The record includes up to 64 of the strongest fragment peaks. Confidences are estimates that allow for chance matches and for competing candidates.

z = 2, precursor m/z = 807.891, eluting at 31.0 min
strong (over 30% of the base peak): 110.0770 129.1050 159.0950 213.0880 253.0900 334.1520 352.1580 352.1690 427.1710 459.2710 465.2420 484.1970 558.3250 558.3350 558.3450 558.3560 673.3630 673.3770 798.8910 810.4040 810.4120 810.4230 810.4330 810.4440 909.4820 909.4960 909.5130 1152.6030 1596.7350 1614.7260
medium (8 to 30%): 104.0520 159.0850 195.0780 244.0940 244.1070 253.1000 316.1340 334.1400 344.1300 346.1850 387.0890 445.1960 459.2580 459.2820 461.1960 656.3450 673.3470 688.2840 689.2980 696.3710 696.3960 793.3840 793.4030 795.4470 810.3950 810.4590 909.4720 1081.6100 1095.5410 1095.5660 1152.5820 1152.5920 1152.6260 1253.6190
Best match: ETMTGWVHDVLGRN
Match confidence: 0.99
Modifications: none | Chemical formula: C69H107N21O22S | Explained intensity: 32% | Taxon: Homo sapiens
Annotated peaks:
346.1850 → y3
459.2710 → y4
558.3350 → y5
673.3630 → y6
810.4230 → y7
909.4960 → y8
1095.5660 → y9
1152.5920 → y10
1253.6190 → y11
656.3450 → y6-NH3
793.4030 → y7-NH3
213.0880 → b2-H2O
344.1300 → b3-H2O
688.2840 → b6-H2O
334.1400 → a3
798.8910 → parent-H2O²⁺
352.1580 → int(VHD)
465.2420 → int(HDVL)
104.0520 → immonium M

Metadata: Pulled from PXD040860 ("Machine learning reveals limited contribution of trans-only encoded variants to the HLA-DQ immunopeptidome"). Origin (species): Homo sapiens. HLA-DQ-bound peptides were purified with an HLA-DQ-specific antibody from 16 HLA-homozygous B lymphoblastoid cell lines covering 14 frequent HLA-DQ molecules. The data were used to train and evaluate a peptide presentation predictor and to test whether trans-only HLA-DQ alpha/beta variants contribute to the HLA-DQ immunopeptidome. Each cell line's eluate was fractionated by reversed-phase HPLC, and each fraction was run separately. Sample conditions: run type: fraction series; strain: IHW09063; material: HLA-homozygous B lymphoblastoid cells; medium: RPMI with 15% fetal bovine serum and sodium pyruvate; extract: HLA-DQ-bound peptides (SPVL3 antibody affinity eluate); fraction: RP-HPLC fraction 24. Was there a digestion step? No, the peptides were measured without protease treatment. Spectrometer: TripleTOF 5600.